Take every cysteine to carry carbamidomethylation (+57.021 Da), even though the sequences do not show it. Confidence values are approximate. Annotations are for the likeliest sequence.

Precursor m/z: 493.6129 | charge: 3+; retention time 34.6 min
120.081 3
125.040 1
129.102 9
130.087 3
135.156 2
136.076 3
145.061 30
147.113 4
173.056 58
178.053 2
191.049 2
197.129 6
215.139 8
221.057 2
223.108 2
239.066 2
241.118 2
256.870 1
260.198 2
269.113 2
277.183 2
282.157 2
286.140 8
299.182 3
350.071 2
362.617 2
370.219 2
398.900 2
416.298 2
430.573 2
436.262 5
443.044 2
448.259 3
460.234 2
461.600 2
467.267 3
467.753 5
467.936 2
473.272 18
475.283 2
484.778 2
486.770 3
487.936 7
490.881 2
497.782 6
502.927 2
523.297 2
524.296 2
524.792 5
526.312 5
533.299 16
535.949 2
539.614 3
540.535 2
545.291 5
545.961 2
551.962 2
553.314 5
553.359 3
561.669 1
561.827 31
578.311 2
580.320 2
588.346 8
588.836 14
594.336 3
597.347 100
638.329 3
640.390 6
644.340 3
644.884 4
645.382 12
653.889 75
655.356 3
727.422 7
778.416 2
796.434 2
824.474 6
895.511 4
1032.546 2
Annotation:
y1-18: 129.102
y1-17: 130.087
a1: 145.061
y1: 147.113
b1: 173.056
y2: 260.198
y4(2+): 277.183
b2: 286.140
int. AAR: 299.182
int. AARA: 370.219
y3: 416.298
y12(3+): 436.262
y8(2+): 448.259
precursor-17(3+): 487.936
y9(2+): 526.312
y10-17(2+): 553.314
y4: 553.359
y10(2+): 561.827
y11-18(2+): 588.346
y11-17(2+): 588.836
y11(2+): 597.347
b6-17: 638.329
y5: 640.390
y12-18(2+): 644.884
y12-17(2+): 645.382
y12(2+): 653.889
b6: 655.356
y6: 727.422
y7: 824.474
y8: 895.511
Match: (carb)-ELAARAPSSHRLK [fairly confident, 90%]
Molecular formula: C62H107N23O19 | Precursor mass error: +3.7 ppm | Matched intensity: 73% | Protein match: Actin-like protein 6A isoform X1 (LOC113499955, A0A7E5W841) | Position in protein: 382-394 | Taxon: Trichoplusia ni

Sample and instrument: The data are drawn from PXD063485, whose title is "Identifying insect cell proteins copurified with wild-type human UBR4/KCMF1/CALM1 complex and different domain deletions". The sample originates from Trichoplusia ni. The sample: strain: High Five cells; material: purified recombinant human UBR4/KCMF1/CALM1 complex with copurified insect proteins; extract: HisTrap affinity and size-exclusion purification. Proteins were cut into peptides with trypsin. Fragmentation by HCD; spectra measured on Orbitrap Exploris 480.